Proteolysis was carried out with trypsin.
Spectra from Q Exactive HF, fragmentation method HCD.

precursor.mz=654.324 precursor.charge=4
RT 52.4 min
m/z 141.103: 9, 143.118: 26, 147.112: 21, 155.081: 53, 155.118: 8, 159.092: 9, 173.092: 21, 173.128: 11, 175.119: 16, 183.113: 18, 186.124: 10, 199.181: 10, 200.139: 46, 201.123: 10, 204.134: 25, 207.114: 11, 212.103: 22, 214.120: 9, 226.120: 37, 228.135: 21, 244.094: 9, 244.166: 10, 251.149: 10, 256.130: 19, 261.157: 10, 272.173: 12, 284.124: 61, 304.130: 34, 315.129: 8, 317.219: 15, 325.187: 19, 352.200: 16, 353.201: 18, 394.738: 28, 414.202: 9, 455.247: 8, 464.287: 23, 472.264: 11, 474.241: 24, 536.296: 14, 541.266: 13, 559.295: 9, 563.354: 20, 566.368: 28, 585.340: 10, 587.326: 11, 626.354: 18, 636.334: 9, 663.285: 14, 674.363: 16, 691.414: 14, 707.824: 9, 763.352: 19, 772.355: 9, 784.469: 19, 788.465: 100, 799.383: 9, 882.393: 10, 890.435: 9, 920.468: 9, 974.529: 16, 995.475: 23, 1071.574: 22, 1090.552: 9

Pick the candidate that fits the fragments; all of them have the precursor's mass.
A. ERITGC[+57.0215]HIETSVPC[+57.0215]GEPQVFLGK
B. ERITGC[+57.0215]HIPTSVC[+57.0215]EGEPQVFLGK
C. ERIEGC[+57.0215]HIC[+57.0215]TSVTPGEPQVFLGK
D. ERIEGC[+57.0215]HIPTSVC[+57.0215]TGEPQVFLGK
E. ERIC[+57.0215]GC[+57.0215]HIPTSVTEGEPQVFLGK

C, that is, ERIEGC[+57.0215]HIC[+57.0215]TSVTPGEPQVFLGK. Ion types: b and y; matched: 9 for A, 9 for B, 14 for C, 11 for D and 9 for E.

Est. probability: 99%
Fragment assignments: 147.11 y1 | 186.12 y2-H2O | 204.13 y2 | 256.13 b4-NH3++ | 284.12 int PGE | 317.22 y3 | 325.19 int PQV | 394.74 y7++ | 464.29 y4 | 536.30 y10++ | 563.35 y5 | 585.34 int PQVFL | 663.29 b11-H2O++ | 691.41 y6 | 763.35 b13-H2O++ | 772.36 b13++ | 788.47 y7 | 882.39 b7 | 974.53 y9 | 995.48 b8 | 1071.57 y10
Another precursor seems to contribute: EAPNPIHLTVDTSLQNGR, charge 3, m/z 654.67; its peaks: 175.12 y1 | 474.24 y4 | 587.33 y5 | 674.36 y6 | 890.44 y8 | 1090.55 y10